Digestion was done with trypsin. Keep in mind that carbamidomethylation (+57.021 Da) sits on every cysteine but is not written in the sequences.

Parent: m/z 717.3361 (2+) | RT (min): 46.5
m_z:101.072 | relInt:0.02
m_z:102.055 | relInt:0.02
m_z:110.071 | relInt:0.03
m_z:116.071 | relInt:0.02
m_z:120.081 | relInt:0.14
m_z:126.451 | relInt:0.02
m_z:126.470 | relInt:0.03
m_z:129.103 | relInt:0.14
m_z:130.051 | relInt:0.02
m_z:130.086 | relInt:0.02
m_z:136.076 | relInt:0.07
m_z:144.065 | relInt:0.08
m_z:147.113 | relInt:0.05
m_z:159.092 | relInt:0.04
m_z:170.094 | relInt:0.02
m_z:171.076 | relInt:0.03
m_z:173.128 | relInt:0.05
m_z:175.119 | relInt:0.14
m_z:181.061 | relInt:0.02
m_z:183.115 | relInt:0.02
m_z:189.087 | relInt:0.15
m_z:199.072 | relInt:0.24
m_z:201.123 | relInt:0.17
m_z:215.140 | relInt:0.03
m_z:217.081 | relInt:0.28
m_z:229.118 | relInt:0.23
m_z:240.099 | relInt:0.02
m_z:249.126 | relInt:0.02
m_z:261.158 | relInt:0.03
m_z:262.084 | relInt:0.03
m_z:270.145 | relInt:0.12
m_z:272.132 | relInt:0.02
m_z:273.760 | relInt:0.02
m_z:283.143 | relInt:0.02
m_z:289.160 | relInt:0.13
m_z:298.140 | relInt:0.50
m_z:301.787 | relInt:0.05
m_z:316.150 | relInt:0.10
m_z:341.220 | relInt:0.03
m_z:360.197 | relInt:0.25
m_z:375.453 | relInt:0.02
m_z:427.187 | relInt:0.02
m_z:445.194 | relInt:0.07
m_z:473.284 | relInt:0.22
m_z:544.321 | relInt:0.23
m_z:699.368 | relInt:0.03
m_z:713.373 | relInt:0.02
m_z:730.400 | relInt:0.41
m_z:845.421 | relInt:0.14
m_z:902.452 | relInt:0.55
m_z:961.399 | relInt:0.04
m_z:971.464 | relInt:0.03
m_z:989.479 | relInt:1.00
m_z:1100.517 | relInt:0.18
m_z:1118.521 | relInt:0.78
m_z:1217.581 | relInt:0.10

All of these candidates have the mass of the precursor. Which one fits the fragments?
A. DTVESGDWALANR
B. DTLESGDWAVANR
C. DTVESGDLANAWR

A

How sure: 0.99
Assignments:
immonium E	102.06
immonium W	159.09
TV-CO internal	173.13
y1	175.12
a2	189.09
b2-H2O	199.07
TV internal	201.12
b2	217.08
VE internal	229.12
y2-NH3	272.13
y2	289.16
b3-H2O	298.14
b3	316.15
y3	360.20
b4-H2O	427.19
b4	445.19
y4	473.28
y5	544.32
y6-NH3	713.37
y6	730.40
y7	845.42
y8	902.45
b9	961.40
y9-H2O	971.46
y9	989.48
y10-H2O	1100.52
y10	1118.52
y11	1217.58